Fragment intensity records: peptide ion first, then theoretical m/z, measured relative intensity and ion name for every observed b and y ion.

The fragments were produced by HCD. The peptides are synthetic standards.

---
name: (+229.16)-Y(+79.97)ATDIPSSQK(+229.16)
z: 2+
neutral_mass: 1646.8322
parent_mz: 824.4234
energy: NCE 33
mass: [1272.571,1175.647,1104.610,1057.480,1003.562,970.448,888.535,873.396,775.451,760.312,678.398,645.285,591.366,544.237,504.334,473.200,376.276]
int: [20,60,50,10,60,10,360,370,999,599,30,40,60,60,50,120,140]
annotation: ["b9","y9","y8","b7","y7","b6","y6","b5","y5","b4","y4","b3","y3","b2","y2","b1","y1"]

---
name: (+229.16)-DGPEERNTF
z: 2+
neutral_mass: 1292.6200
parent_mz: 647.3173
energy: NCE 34
mass: [949.437,913.458,892.416,757.357,666.321,628.314,564.778,537.278,514.254,499.271,457.232,402.219,381.177,345.197,267.134,166.086]
int: [909,10,90,290,509,759,180,270,210,60,470,230,20,999,130,90]
annotation: ["y8","b6","y7","b5","y5","b4","b8^2+","y4","b7^2+","b3","b6^2+","b2","y3","b1","y2","y1"]

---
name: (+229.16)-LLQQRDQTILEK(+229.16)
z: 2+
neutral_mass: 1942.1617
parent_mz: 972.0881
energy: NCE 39
mass: [1567.901,1438.858,1325.774,1231.721,1212.690,1111.642,1075.620,983.584,960.593,868.557,832.534,800.965,784.454,744.423,731.486,719.933,712.456,680.393,663.391,618.402,616.364,606.849,584.397,505.318,492.295,456.338,376.276,343.254]
int: [116,46,46,23,23,23,93,395,186,116,93,46,93,46,116,46,139,70,93,418,46,93,302,395,46,372,999,534]
annotation: ["b11","b10","b9","y8","b8","b7","y7","b6","y6","b5","y5","y11^2+","b11^2+","y10^2+","y4","b10^2+","b4","y9^2+","b9^2+","y3","y8^2+","b8^2+","b3","y2","b6^2+","b2","y1","b1"]

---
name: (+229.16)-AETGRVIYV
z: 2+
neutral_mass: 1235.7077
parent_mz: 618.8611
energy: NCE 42
mass: [936.515,807.472,744.420,706.425,649.403,588.319,560.322,531.298,478.790,430.250,422.248,372.714,301.207,281.150,118.086]
int: [114,250,23,57,23,238,114,272,193,397,193,999,238,329,34]
annotation: ["y8","y7","b5","y6","y5","b4","b8^2+","b3","b7^2+","b2","b6^2+","b5^2+","b1","y2","y1"]

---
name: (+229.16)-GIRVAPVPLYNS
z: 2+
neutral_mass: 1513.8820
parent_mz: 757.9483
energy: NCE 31
mass: [1295.804,1132.740,922.604,823.535,789.414,726.482,705.427,655.445,648.406,593.293,566.874,556.377,510.332,496.240,461.805,412.271,400.276,383.156,287.192,220.093]
int: [60,170,440,10,20,80,649,20,819,430,999,30,450,10,310,40,10,160,20,180]
annotation: ["b10","b9","b7","b6","y7","b5","b11^2+","b4","b10^2+","y5","b9^2+","b3","b8^2+","y4","b7^2+","b6^2+","b2","y3","b1","y2"]

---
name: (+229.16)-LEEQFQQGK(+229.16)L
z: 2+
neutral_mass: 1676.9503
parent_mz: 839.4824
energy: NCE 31
mass: [1335.711,1206.668,1189.605,1132.584,1077.625,1004.525,949.567,876.466,802.498,773.935,729.398,674.440,601.339,546.381,489.360,472.297,343.254]
int: [440,370,160,300,330,380,410,370,400,999,460,350,460,420,130,400,380]
annotation: ["y9","y8","b8","b7","y7","b6","y6","b5","y5","b9^2+","b4","y4","b3","y3","y2","b2","b1"]

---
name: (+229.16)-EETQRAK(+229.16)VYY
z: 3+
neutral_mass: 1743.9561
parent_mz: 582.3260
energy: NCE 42
mass: [944.500,872.508,801.471,717.362,693.883,629.361,589.303,578.837,488.255,437.235,359.213,345.145,182.081]
int: [551,397,256,423,333,474,666,90,999,218,551,269,179]
annotation: ["b6","y5","y4","b4","y9^2+","y8^2+","b3","y7^2+","b2","b5^2+","b1","y2","y1"]

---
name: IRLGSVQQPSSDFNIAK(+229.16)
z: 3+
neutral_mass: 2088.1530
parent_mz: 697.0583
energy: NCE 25
mass: [1529.771,1415.728,1268.659,1207.652,1153.632,1110.599,1066.600,1023.567,936.535,882.516,857.450,821.931,821.508,765.389,754.457,708.367,674.440,668.359,634.833,626.398,604.330,560.397,533.804,527.330,490.288,447.313,441.761,411.258,377.732,376.276,337.724,280.702,270.192]
int: [40,40,80,150,30,30,40,50,50,490,20,220,70,260,180,90,220,50,80,100,270,240,20,30,20,999,80,20,50,280,10,10,30]
annotation: ["b14","b13","b12","y9","b11","y8","b10","y7","y6","b8","b16^2+","b15^2+","y5","b14^2+","b7","b13^2+","y4","y10^2+","b12^2+","b6","y9^2+","y3","b10^2+","b5","b9^2+","y2","b8^2+","y5^2+","b7^2+","y1","y4^2+","y3^2+","b2"]

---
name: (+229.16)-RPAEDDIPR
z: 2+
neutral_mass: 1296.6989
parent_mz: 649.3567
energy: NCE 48
mass: [913.458,912.442,815.389,798.431,683.404,615.310,513.775,500.283,457.232,399.719,386.271,385.256,342.206,272.172,175.119]
int: [629,250,30,270,80,60,20,300,629,310,509,999,50,729,919]
annotation: ["b6","y8","y7","b5","b4","y5","b7^2+","y4","b6^2+","b5^2+","b1","y3","b4^2+","y2","y1"]

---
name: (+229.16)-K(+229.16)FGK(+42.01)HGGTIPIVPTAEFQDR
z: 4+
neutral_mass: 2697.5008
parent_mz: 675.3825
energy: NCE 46
mass: [1098.682,1062.521,963.453,961.624,866.400,791.518,765.353,734.497,713.932,694.315,657.390,606.866,587.428,579.359,578.356,565.273,549.845,482.230,481.315,438.596,418.204,404.913,396.263,385.906,367.752,366.899,294.218,290.146,175.119]
int: [40,40,579,180,340,60,360,50,120,140,539,839,200,200,529,410,719,30,569,140,120,350,100,290,30,320,50,120,999]
annotation: ["b5","y9","y8","b4","y7","b3","y6","b2","b9^2+","y5","b8^2+","b7^2+","b1","b12^3+","b6^2+","y4","b5^2+","y8^2+","b4^2+","b8^3+","y3","b7^3+","b3^2+","b6^3+","b2^2+","b5^3+","b1^2+","y2","y1"]

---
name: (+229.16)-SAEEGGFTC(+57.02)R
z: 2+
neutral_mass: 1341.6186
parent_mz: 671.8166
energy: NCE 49
mass: [1168.514,1026.431,955.394,907.436,826.351,760.367,703.346,697.309,646.325,640.287,583.266,517.282,436.197,388.239,335.150,317.202,175.119]
int: [40,40,30,50,180,809,440,370,370,70,40,749,110,490,320,699,999]
annotation: ["b9","y9","y8","b7","y7","b6","b5","y6","b4","y5","y4","b3","y3","b2","y2","b1","y1"]